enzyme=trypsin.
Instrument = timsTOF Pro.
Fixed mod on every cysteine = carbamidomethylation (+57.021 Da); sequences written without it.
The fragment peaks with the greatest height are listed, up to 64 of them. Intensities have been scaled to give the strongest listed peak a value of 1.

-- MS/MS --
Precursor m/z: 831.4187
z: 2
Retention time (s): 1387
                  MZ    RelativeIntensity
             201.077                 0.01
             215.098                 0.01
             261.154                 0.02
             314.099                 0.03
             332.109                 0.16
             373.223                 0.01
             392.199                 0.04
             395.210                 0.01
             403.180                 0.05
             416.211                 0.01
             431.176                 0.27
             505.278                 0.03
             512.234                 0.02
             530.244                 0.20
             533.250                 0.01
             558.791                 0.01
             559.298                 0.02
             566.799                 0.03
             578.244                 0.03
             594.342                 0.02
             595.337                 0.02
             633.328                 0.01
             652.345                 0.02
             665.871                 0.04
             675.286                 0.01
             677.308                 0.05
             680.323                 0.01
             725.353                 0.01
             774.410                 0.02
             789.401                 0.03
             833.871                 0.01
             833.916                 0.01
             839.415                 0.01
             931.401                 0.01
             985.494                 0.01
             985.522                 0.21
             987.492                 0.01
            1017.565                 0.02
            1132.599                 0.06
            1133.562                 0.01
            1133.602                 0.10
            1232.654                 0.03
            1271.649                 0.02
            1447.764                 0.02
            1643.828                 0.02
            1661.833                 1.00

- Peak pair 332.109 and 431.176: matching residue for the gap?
  gap=99.067; residue=valine (V); residue mass=99.068

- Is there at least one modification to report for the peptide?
  Nope.

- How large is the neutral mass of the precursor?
  Using (m/z − 1.00728) × 2, the mass is 1660.823 Da.

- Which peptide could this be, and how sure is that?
  * DTDVVFPVHFLMNK, 0.99

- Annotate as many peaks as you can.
  261.15 y2
392.20 y3
505.28 y4
652.35 y5
789.40 y6
985.52 y8
1132.60 y9
566.80 y9(2+)
665.87 y11(2+)
332.11 b3
431.18 b4
530.24 b5
677.31 b6
314.10 b3-H2O
512.23 b5-H2O
403.18 a4
1661.83 prec

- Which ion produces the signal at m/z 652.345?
  The ion y5 accounts for m/z 652.345: the last 5 residues (FLMNK), charge 1+.

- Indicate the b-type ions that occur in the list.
  b3, b4, b5 and b6.